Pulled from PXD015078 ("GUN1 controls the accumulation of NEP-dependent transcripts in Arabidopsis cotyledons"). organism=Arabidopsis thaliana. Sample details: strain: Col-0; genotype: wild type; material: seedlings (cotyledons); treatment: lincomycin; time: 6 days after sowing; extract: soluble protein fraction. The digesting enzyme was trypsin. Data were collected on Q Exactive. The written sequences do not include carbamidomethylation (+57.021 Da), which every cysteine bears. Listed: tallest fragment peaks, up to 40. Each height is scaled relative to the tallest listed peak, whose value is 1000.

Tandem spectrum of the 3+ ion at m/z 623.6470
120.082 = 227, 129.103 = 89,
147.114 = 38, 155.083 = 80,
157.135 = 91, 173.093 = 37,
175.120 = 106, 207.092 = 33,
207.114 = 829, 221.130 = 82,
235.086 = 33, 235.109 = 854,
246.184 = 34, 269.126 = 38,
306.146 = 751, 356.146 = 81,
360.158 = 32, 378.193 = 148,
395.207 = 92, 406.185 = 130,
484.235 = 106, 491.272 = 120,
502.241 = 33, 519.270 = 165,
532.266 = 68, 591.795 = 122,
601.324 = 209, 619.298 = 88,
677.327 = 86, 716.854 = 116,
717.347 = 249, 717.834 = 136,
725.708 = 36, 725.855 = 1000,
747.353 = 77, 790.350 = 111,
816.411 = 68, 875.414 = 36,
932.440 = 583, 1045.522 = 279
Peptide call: SFAIPGNHLGQQSHGYR
Certainty: 99%
Modified residues: none | Formula: C82H121N27O24 | Calculated monoisotopic mass: 1867.9078 Da | Precursor mass error: +6.1 ppm | Explained intensity: 80% | Bond coverage: 13 of 16 | Order taken from the database: S1-F2, G6-N7, G15-Y16
Interpreted peaks: 725.855 y13^2, 235.109 b2, 207.114 a2, 306.146 b3, 932.440 y8, 1045.522 y9, 717.347 y13-NH3^2, 120.082 immonium F, 519.270 internal-PGNHL, 406.185 internal-PGNH, 591.795 y10^2, 716.854 y13-H2O^2, 175.120 y1, 395.207 y3, 619.298 y5, 677.327 y12^2, 155.083 internal-PG, 747.353 y6, 532.266 y4, 269.126 internal-PGN, 875.414 y7